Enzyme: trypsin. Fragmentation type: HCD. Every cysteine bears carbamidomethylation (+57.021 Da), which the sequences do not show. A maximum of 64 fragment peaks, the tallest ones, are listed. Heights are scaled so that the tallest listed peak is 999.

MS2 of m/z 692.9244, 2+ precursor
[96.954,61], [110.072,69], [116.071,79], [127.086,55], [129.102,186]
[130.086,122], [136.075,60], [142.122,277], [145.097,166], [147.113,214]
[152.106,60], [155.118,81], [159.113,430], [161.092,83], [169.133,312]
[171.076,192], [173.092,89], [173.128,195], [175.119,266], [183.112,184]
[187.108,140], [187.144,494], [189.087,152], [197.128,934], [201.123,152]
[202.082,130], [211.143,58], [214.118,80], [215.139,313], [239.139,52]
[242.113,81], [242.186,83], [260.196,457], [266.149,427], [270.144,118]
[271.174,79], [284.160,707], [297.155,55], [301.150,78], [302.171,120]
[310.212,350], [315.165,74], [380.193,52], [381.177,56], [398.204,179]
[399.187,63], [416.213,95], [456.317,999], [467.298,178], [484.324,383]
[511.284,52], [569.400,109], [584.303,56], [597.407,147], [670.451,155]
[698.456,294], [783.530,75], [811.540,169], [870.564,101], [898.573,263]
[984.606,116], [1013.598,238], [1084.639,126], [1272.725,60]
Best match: ITSVNSLTLPVLK (99%)
Formula: C63H113N15O19
Precursor error: +0.4 ppm
Share of listed intensity explained: 63%
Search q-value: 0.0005
Observed mass: 1383.834 Da
Annotated peaks:
[96.954,61] "?", [110.072,69] "?", [116.071,79] "?", [127.086,55] "?", [129.102,186] "y1-H2O"
[130.086,122] "y1-NH3", [136.075,60] "?", [142.122,277] "?", [145.097,166] "?", [147.113,214] "y1"
[152.106,60] "?", [155.118,81] "?", [159.113,430] "internal SV-CO", [161.092,83] "internal TS-CO", [169.133,312] "?"
[171.076,192] "internal TS-H2O", [173.092,89] "?", [173.128,195] "internal SL-CO", [175.119,266] "?", [183.112,184] "internal SL-H2O"
[187.108,140] "internal SV", [187.144,494] "a2", [189.087,152] "internal TS", [197.128,934] "b2-H2O", [201.123,152] "internal SL"
[202.082,130] "internal NS", [211.143,58] "internal LP", [214.118,80] "internal VN", [215.139,313] "b2", [239.139,52] "?"
[242.113,81] "?", [242.186,83] "y2-H2O", [260.196,457] "y2", [266.149,427] "?", [270.144,118] "?"
[271.174,79] "?", [284.160,707] "b3-H2O", [297.155,55] "internal NSL-H2O", [301.150,78] "internal SVN", [302.171,120] "b3"
[310.212,350] "internal LPV", [315.165,74] "internal NSL", [380.193,52] "?", [381.177,56] "?", [398.204,179] "?"
[399.187,63] "?", [416.213,95] "internal NSLT", [456.317,999] "y4", [467.298,178] "?", [484.324,383] "?"
[511.284,52] "?", [569.400,109] "y5", [584.303,56] "b6-H2O", [597.407,147] "?", [670.451,155] "y6"
[698.456,294] "?", [783.530,75] "y7", [811.540,169] "?", [870.564,101] "y8", [898.573,263] "?"
[984.606,116] "y9", [1013.598,238] "?", [1084.639,126] "?", [1272.725,60] "?"